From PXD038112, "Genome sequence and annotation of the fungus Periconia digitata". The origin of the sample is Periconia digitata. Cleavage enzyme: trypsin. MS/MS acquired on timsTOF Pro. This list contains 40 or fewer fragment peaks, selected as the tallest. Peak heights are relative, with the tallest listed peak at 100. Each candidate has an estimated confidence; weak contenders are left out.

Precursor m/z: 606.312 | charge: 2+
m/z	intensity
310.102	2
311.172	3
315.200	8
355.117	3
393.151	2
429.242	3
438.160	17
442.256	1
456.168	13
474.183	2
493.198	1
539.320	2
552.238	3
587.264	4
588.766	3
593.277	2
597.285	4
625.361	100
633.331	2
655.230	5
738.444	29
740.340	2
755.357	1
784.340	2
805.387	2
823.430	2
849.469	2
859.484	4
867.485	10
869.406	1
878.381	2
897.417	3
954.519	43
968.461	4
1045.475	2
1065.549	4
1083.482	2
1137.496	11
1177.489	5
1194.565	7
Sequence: EQSELPVNPAK 99%
Chemical formula: C52H86N14O19; Matched intensity: 70%; From protein: Elongation factor 1-beta (PDIGIT_LOCUS971, A0A9W4U0U8); Position in protein: 84-94; Precursor neutral mass: 1210.609 Da; Specificity: one end was not made by the enzyme; Order taken from the database: E1-Q2, P6-V7, P9-K11
Ion assignments:
310.102	2	?
311.172	3	?
315.200	8	y3
355.117	3	?
393.151	2	?
429.242	3	y4
438.160	17	?
442.256	1	?
456.168	13	b4-H2O
474.183	2	b4
493.198	1	?
539.320	2	?
552.238	3	?
587.264	4	b5
588.766	3	?
593.277	2	?
597.285	4	?
625.361	100	y6
633.331	2	?
655.230	5	?
738.444	29	y7
740.340	2	?
755.357	1	?
784.340	2	?
805.387	2	?
823.430	2	?
849.469	2	y8-H2O
859.484	4	?
867.485	10	y8
869.406	1	?
878.381	2	?
897.417	3	b8
954.519	43	y9
968.461	4	?
1045.475	2	?
1065.549	4	y10-NH3
1083.482	2	?
1137.496	11	?
1177.489	5	?
1194.565	7	?